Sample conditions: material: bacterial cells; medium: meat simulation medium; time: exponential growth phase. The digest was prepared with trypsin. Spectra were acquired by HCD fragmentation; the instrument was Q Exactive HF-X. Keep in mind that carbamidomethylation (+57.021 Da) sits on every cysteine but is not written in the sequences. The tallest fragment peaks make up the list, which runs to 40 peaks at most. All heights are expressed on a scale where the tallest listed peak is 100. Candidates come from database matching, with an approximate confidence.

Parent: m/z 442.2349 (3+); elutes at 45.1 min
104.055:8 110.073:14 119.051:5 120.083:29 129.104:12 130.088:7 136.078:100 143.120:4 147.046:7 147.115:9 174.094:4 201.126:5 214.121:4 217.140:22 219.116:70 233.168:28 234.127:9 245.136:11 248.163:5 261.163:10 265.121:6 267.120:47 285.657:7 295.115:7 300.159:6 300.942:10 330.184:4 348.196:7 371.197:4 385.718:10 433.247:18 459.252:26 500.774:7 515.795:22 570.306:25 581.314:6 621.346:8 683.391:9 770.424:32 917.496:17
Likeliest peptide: YMLFSLHGQTK
Assignment confidence: 0.99
Modified residues: none
Elemental formula: C61H93N15O16S
Mass error: +13.8 ppm
Share of listed intensity explained: 77%
Bond coverage: 9 of 10
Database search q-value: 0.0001
Organism: Carnobacterium divergens
Neutral mass: 1323.683 Da
Ion assignments: 104.055 (imm M), 110.073 (imm H), 120.083 (imm F), 129.104 (y1-H2O), 130.088 (y1-NH3), 136.078 (imm Y), 147.115 (y1), 201.126 (internal-SL), 217.140 (internal-ML-CO), 233.168 (internal-LF-CO), 245.136 (internal-ML), 248.163 (y2), 261.163 (internal-LF), 267.120 (a2), 285.657 (y5++), 295.115 (b2), 330.184 (internal-LFS-H2O), 348.196 (internal-LFS), 385.718 (y7++), 433.247 (y4), 459.252 (y8++), 515.795 (y9++), 570.306 (y5), 581.314 (y10++), 683.391 (y6), 770.424 (y7), 917.496 (y8)